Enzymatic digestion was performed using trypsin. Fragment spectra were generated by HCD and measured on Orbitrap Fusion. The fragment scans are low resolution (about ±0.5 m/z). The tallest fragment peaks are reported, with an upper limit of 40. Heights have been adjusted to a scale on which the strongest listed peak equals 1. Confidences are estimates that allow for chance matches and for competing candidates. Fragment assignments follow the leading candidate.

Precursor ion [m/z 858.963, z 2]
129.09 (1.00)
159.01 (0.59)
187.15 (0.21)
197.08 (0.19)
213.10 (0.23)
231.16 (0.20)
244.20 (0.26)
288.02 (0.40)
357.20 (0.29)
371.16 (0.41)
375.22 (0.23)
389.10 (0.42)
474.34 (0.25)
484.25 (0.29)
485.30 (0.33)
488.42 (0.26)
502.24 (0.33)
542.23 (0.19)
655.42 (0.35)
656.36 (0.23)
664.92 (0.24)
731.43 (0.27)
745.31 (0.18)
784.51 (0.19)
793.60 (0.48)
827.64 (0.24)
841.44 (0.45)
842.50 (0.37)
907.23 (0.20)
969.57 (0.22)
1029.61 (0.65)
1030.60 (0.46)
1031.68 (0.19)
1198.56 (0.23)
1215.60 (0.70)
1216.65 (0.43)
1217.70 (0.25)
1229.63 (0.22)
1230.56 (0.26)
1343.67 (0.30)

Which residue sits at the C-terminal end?
L/I, that is, leucine or isoleucine.

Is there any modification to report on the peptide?
Nope.

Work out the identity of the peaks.
375.22: y3 +KDL | 488.42: y4 +L | 731.43: y6 +KD | 1029.61: y9 +GIQ | 1215.60: y10 +W | 664.92: y11++ +L | 288.02: b3 +SAE | 389.10: b4 +T | 502.24: b5 +L | 745.31: b7 +WG | 1229.63: b11 | 793.60: b14++ +LKD | 357.20: y3-H2O | 1198.56: y10-NH3 | 371.16: b4-H2O | 484.25: b5-H2O | 474.34: a5 | 1030.60: y9 M+1 | 1216.65: y10 M+1

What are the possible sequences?
SAETLWGIQKDLKDL
Match probability: 99%

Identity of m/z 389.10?
At m/z 389.10: b4, corresponding to the first 4 residues (SAET), charge 1+.

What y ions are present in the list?
y3, y4, y6, y9, y10 and y11.